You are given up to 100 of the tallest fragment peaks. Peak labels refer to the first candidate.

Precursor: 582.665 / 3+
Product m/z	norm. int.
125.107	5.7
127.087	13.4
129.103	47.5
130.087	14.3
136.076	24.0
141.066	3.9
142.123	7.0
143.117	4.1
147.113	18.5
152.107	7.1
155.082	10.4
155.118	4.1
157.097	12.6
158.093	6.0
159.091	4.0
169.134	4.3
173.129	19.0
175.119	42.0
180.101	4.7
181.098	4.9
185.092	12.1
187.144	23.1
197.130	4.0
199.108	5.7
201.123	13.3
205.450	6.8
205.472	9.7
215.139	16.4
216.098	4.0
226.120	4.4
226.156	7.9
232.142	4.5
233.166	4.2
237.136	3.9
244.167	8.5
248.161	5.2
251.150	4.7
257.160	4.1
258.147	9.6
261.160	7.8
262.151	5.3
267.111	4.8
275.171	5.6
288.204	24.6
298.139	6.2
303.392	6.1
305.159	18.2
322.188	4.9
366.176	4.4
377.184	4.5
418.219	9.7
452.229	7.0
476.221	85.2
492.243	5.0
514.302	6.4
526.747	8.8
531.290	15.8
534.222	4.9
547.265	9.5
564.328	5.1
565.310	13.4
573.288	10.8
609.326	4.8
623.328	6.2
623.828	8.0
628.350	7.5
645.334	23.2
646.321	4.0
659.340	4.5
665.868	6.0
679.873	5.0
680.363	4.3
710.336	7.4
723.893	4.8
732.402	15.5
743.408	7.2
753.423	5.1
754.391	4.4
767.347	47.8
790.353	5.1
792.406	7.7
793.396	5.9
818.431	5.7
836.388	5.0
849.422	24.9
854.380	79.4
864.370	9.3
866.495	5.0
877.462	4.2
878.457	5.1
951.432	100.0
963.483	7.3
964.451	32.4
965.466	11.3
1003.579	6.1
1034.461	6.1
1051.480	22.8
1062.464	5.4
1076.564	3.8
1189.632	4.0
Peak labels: {"147.113": "y_1", "275.171": "y_2", "753.423": "y_6", "1003.579": "y_8", "732.402": "y_12^2+", "155.082": "b_2", "743.408": "b_7", "623.328": "b_11^2+", "679.873": "b_12^2+", "129.103": "y_1-H2O", "130.087": "y_1-NH3", "257.160": "y_2-H2O", "258.147": "y_2-NH3", "723.893": "y_12-NH3^2+", "127.087": "a_2", "136.076": "Y immonium", "623.828": "b_11^2+ 13C"}
Sequence: GPKPYSLHLDHIIQK (prob. 0.90)
PTMs: none | Monoisotopic mass: 1744.9624 Da | Cleavages seen: 8 of 14 | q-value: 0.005 | Protein: Rapamycin-insensitive companion of mTOR (RICTOR, Q6R327) | Residues: 486-500 | Neutral mass: 1744.973 Da | Order taken from the database: G1-P2, P4-L7, H8-L9, D10-H11

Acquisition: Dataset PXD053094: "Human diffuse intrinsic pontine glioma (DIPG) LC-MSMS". The analysed material came from Homo sapiens. Recorded for this sample: material: anti-Flag immunoprecipitate from whole-cell lysate; extract: Flag affinity pull-down, SDS-PAGE gel bands. Cleavage enzyme: trypsin. Acquisition details: instrument Q Exactive HF, fragmentation HCD.